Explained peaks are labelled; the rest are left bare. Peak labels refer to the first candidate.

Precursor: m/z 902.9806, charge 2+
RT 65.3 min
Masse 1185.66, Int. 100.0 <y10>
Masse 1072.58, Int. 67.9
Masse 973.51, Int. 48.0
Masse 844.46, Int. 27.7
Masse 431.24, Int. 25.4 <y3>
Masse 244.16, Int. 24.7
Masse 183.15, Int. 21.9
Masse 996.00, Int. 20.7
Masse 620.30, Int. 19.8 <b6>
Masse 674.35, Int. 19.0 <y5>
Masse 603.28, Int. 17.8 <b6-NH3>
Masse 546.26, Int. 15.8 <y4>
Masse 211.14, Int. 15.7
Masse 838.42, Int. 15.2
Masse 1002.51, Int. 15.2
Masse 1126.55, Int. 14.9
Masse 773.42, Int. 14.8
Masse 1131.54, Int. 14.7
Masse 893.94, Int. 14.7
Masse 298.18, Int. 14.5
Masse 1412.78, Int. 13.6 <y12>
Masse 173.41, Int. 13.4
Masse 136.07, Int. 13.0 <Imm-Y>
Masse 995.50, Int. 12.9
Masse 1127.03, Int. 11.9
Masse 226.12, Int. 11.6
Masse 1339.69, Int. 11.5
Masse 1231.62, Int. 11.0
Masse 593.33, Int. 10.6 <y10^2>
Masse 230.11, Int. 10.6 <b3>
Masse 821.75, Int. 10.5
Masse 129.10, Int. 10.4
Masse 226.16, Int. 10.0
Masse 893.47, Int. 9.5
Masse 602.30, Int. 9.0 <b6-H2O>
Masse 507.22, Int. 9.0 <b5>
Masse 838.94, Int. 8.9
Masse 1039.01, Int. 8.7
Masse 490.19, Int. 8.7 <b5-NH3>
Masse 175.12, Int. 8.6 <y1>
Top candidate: GATYNIVVEALKDQQR, probability 0.75
Neutral mass: 1803.947 Da

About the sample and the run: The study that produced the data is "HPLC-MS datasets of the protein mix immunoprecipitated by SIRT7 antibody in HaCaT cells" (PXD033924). The sample was prepared from Homo sapiens. The protease here was trypsin. MS2 spectra: HCD, acquired on Orbitrap Fusion.